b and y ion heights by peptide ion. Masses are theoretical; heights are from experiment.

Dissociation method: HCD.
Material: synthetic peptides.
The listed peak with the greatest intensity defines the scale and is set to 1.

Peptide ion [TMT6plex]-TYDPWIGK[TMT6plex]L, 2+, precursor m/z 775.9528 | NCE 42
331.218/0.34 (b1)
489.360/0.09 (y2)
494.281/0.14 (b2)
546.381/0.43 (y3)
609.308/1.00 (b3)
659.465/0.18 (y4)
706.361/0.06 (b4)
845.545/0.05 (y5)
892.440/0.09 (b5)
942.597/0.25 (y6)
1005.524/0.02 (b6)
1057.624/0.02 (y7)
1062.546/0.01 (b7)
1220.688/0.01 (y8)

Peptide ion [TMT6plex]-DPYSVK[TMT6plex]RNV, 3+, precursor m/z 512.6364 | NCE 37
232.129/0.02 (y2)
345.197/0.84 (b1)
388.230/0.01 (y3)
422.782/0.02 (y5^2)
442.250/0.11 (b2)
466.298/0.02 (y6^2)
547.830/0.06 (y7^2)
574.839/0.12 (b6^2)
596.356/1.00 (y8^2)
605.313/0.07 (b3)
692.345/0.06 (b4)
791.414/0.01 (b5)

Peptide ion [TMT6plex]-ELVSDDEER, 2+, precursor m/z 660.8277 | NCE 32
175.119/0.92 (y1)
304.162/0.55 (y2)
359.213/0.50 (b1)
433.204/0.92 (y3)
472.297/0.40 (b2)
548.231/0.83 (y4)
571.365/0.52 (b3)
658.397/0.15 (b4)
663.258/0.05 (y5)
750.290/0.25 (y6)
773.424/0.82 (b5)
849.358/0.26 (y7)
888.451/1.00 (b6)
962.443/0.43 (y8)
1017.494/0.58 (b7)
1146.536/0.52 (b8)

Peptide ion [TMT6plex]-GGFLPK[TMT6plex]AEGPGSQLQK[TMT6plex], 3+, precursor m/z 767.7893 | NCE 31
287.192/0.06 (b1)
344.213/0.05 (b2)
376.276/0.30 (y1)
491.282/0.24 (b3)
493.795/0.12 (y7^2)
504.334/0.23 (y2)
522.306/0.07 (y8^2)
529.842/0.25 (b6^2)
565.360/0.22 (b7^2)
604.366/0.42 (b4)
617.418/0.21 (y3)
629.882/1.00 (b8^2)
658.392/0.39 (b9^2)
706.919/0.04 (b10^2)
735.429/0.23 (b11^2)
745.477/0.09 (y4)
778.945/0.13 (b12^2)
800.975/0.03 (y11^2)
832.509/0.09 (y5)
842.975/0.26 (b13^2)
849.501/0.71 (y12^2)
889.530/0.06 (y6)
899.517/0.18 (b14^2)
906.043/0.11 (y13^2)
963.546/0.20 (b15^2)
979.577/0.04 (y14^2)
986.583/0.23 (y7)
1008.088/0.09 (y15^2)
1043.605/0.55 (y8)
1058.676/0.03 (b6)
1129.713/0.04 (b7)
1172.647/0.12 (y9)
1243.684/0.12 (y10)
1258.756/0.09 (b8)
1315.777/0.05 (b9)
1469.852/0.01 (b11)
1600.942/0.01 (y11)
1684.942/0.01 (b13)
1697.995/0.03 (y12)

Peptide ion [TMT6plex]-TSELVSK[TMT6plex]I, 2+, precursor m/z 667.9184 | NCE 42
331.218/0.38 (b1)
418.250/0.24 (b2)
489.360/0.22 (y2)
547.292/1.00 (b3)
576.392/0.76 (y3)
602.371/0.24 (b7^2)
660.377/0.89 (b4)
675.460/0.33 (y4)
759.445/0.59 (b5)
788.544/0.20 (y5)
846.477/0.24 (b6)
917.587/0.09 (y6)
1004.619/0.25 (y7)

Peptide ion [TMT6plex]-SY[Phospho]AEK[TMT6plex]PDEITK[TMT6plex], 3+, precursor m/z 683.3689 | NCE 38
317.202/0.13 (b1)
376.276/0.27 (y1)
466.269/0.02 (y6^2)
477.323/0.34 (y2)
559.288/0.70 (b5^2)
560.232/0.03 (b2)
590.407/0.20 (y3)
607.815/0.03 (b6^2)
631.269/0.05 (b3)
644.897/0.25 (y7^2)
665.328/1.00 (b7^2)
709.419/0.04 (y8^2)
719.450/0.53 (y4)
729.850/0.17 (b8^2)
744.937/0.06 (y9^2)
760.312/0.15 (b4)
786.392/0.08 (b9^2)
834.477/0.04 (y5)
836.915/0.02 (b10^2)
866.452/0.03 (y10^2)
931.530/0.38 (y6)
1117.569/0.02 (b5)
1329.649/0.02 (b7)

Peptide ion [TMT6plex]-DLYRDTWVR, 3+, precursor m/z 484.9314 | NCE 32
175.119/0.79 (y1)
274.187/0.12 (y2)
281.161/0.02 (y4^2)
345.197/0.57 (b1)
389.226/0.18 (b4^2)
416.725/0.04 (y6^2)
446.740/0.43 (b5^2)
458.281/0.56 (b2)
460.267/0.22 (y3)
497.264/0.24 (b6^2)
498.257/0.07 (y7^2)
554.799/1.00 (y8^2)
561.314/0.47 (y4)
590.303/0.66 (b7^2)
621.345/0.20 (b3)
639.838/0.46 (b8^2)
676.341/0.40 (y5)
1179.600/0.04 (b7)

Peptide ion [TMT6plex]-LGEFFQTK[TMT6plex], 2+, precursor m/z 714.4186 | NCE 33
343.254/0.82 (b1)
376.276/1.00 (y1)
400.276/0.20 (b2)
477.323/0.55 (y2)
529.318/0.70 (b3)
605.382/0.44 (y3)
676.387/0.42 (b4)
752.450/0.52 (y4)
823.455/0.29 (b5)
899.519/0.48 (y5)
951.514/0.27 (b6)
1028.561/0.11 (y6)
1052.561/0.15 (b7)
1085.583/0.64 (y7)

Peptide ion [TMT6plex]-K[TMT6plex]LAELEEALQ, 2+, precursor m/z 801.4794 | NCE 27
147.076/0.14 (y1)
260.160/0.12 (y2)
331.198/0.02 (y3)
460.240/0.02 (y4)
507.342/0.03 (b5^2)
571.863/0.09 (b6^2)
587.428/0.01 (b1)
636.384/0.27 (b7^2)
671.903/1.00 (b8^2)
728.445/0.85 (b9^2)
771.549/0.01 (b3)
900.592/0.02 (b4)
1013.676/0.01 (b5)
1142.719/0.02 (b6)
1271.761/0.02 (b7)
1342.798/0.04 (b8)
1455.882/0.02 (b9)

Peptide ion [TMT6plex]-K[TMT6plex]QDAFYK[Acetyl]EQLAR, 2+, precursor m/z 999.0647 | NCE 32
175.119/0.39 (y1)
246.156/0.06 (y2)
487.299/0.34 (y4)
587.428/0.31 (b1)
606.345/0.07 (b6^2)
616.341/0.06 (y5)
691.398/0.27 (b7^2)
715.487/0.14 (b2)
755.919/0.47 (b8^2)
786.447/0.07 (y6)
819.948/0.50 (b9^2)
830.514/0.89 (b3)
876.490/0.19 (b10^2)
901.551/0.10 (b4)
912.009/0.19 (b11^2)
949.510/0.12 (y7)
1048.619/0.13 (b5)
1096.579/0.07 (y8)
1167.616/1.00 (y9)
1211.682/0.12 (b6)
1282.643/0.13 (y10)
1381.788/0.09 (b7)
1410.701/0.18 (y11)
1510.831/0.11 (b8)

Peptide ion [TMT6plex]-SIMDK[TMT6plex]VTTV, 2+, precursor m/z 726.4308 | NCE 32
219.134/0.05 (y2)
317.202/0.41 (b1)
320.182/0.02 (y3)
430.286/0.30 (b2)
517.309/0.47 (b5^2)
561.327/0.16 (b3)
566.844/0.97 (b6^2)
617.367/1.00 (b7^2)
667.891/0.78 (b8^2)
676.354/0.93 (b4)
776.508/0.65 (y5)
891.535/0.09 (y6)
1022.575/0.17 (y7)
1132.680/0.02 (b6)
1135.659/0.11 (y8)

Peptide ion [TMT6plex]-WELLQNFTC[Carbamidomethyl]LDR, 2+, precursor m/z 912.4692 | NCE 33
175.119/1.00 (y1)
290.146/0.06 (y2)
403.230/0.06 (y3)
416.250/0.47 (b1)
545.292/0.78 (b2)
563.261/0.09 (y4)
658.376/0.49 (b3)
664.308/0.10 (y5)
771.460/0.54 (b4)
811.377/0.33 (y6)
899.519/0.44 (b5)
925.420/0.26 (y7)
1013.562/0.21 (b6)
1053.478/0.27 (y8)
1160.630/0.09 (b7)
1166.562/0.27 (y9)
1261.678/0.07 (b8)
1279.646/0.30 (y10)
1408.689/0.25 (y11)
1649.819/0.15 (b11)

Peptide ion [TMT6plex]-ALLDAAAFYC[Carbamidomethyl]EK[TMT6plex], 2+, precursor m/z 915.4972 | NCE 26
301.207/0.29 (b1)
376.276/0.26 (y1)
414.291/0.37 (b2)
505.318/0.10 (y2)
527.375/0.36 (b3)
642.402/1.00 (b4)
665.349/0.22 (y3)
713.440/0.29 (b5)
784.477/0.37 (b6)
828.412/0.33 (y4)
855.514/0.38 (b7)
975.481/0.33 (y5)
1002.582/0.22 (b8)
1046.518/0.38 (y6)
1117.555/0.24 (y7)
1165.646/0.10 (b9)
1188.592/0.69 (y8)
1303.619/0.32 (y9)
1325.676/0.05 (b10)
1416.703/0.22 (y10)
1454.719/0.12 (b11)
1529.787/0.15 (y11)